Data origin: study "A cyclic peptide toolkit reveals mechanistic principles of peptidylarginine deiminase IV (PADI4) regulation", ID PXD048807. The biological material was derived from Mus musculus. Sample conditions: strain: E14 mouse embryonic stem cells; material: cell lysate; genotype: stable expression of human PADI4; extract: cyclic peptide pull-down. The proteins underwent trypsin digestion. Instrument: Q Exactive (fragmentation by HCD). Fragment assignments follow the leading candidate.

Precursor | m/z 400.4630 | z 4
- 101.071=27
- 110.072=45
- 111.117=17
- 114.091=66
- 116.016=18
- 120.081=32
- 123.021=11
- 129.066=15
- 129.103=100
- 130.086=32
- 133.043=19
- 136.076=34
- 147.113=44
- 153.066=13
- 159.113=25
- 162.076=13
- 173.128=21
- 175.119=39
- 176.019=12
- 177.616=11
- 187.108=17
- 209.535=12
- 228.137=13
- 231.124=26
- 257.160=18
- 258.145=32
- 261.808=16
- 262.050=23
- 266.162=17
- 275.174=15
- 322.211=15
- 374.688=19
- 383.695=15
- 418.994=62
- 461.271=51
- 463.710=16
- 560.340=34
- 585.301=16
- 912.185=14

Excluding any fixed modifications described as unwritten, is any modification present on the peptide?
Yep: carbamidomethylation on C8.

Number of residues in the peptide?
The peptide is 14 residues long.

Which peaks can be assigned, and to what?
147.113: y1+ +K | 275.174: y2+ +Q | 461.271: y4+ +SV | 560.340: y5+ +V | 266.162: b2+ +KH | 383.695: b7++ | 463.710: b8++ +C(+57.02) | 129.103: y1-H2O+ | 130.086: y1-NH3+ | 257.160: y2-H2O+ | 258.145: y2-NH3+ | 374.688: b7-H2O++ | 101.071: imm Q | 110.072: imm H | 133.043: imm C(cam)

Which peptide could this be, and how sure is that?
KHPSSTQC(+57.02)LVSVQK (prob. 0.99)

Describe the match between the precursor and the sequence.
Calc. m/z 400.4634, error -1.1 ppm.

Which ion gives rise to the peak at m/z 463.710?
m/z 463.710 is assigned as b8++, that is, the first 8 residues (KHPSSTQC), charge 2+.